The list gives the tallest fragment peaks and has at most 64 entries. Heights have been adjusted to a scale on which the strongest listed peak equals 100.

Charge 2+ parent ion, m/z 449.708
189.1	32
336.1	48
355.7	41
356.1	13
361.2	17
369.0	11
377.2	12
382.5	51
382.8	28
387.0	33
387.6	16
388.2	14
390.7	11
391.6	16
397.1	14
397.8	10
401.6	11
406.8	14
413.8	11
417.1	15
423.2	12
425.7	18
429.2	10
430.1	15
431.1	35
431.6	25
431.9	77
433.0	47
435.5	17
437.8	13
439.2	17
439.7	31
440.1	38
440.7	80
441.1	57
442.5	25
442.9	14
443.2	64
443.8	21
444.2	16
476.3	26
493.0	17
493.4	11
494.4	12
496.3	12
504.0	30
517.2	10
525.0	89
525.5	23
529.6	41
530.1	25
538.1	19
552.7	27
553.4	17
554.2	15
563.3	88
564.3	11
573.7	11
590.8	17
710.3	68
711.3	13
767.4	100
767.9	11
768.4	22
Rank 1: MGFSDSVR
Conf.: almost certain
Monoisotopic mass: 897.4015 Da; Matched intensity: 30%; Backbone bonds with an ion: 5 of 7; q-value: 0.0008; Observed mass: 897.401 Da
Fragment ions: [(767.4, "y7"), (563.3, "y5"), (440.7, "precursor-18(2+)"), (710.3, "y6"), (336.1, "b3"), (355.7, "y6(2+)"), (189.1, "b2"), (476.3, "y4"), (361.2, "y3"), (711.3, "y6 iso1"), (423.2, "b4"), (564.3, "y5 iso1")]

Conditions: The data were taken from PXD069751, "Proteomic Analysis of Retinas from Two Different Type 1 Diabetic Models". Organism: Mus musculus. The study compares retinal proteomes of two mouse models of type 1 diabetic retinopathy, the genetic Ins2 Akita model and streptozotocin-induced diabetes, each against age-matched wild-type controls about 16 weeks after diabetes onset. The digest was prepared with trypsin. Instrument and fragmentation method: Orbitrap Eclipse, CID. Low-resolution MS/MS; allow 0.5 m/z on fragment masses.